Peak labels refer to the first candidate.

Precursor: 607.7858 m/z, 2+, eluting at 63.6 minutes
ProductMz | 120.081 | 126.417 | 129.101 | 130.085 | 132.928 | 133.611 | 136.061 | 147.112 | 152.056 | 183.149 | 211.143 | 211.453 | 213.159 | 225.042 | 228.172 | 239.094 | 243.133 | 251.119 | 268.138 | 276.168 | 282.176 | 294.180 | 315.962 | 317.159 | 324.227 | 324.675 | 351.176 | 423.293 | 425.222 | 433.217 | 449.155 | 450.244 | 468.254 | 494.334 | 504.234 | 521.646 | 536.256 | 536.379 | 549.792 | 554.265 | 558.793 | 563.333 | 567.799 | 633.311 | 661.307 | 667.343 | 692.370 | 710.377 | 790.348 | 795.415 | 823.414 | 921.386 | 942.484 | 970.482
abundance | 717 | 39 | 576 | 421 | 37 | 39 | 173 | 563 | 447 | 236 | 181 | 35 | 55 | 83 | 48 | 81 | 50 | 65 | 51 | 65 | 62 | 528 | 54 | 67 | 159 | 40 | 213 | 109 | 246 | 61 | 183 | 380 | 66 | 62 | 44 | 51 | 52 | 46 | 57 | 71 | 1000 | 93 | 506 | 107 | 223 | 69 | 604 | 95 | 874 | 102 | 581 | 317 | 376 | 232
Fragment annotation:
y1 147.112
y2 294.180
y3 425.222
y4 554.265
y5 667.343
b2 268.138
b3 449.155
b5 661.307
b6 790.348
b7 921.386
y1-H2O 129.101
y1-NH3 130.085
y2-H2O 276.168
y4-H2O 536.256
b3-H3PO4 351.176
b4-H3PO4 450.244
b5-H3PO4 563.333
b6-H3PO4 692.370
b7-H3PO4 823.414
b8-H3PO4 970.482
a5 633.311
p-H3PO4++ 558.793
internal-VI 213.159
internal-IE 243.133
F immonium 120.081
Sequences that fit: {"(pyro)-QRT(ph)VIEMFK": 0.99}
Elemental formula: C51H84N13O17PS | Calculated mass: 1213.5566 Da | Error: +0.3 ppm | Intensity explained: 71% | Backbone bonds with an ion: 7 of 8 | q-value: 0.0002 | Protein: Histone-lysine N-methyltransferase EHMT1 (EHMT1, Q9H9B1) | Protein positions: 309-317 | Protein's organism: Homo sapiens | Stretches of unproven order: Q1-R2

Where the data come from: This sample is of Homo sapiens origin. Experimental condition: material: cancer cell line. The peptides result from digestion with trypsin. Run on Q Exactive Plus.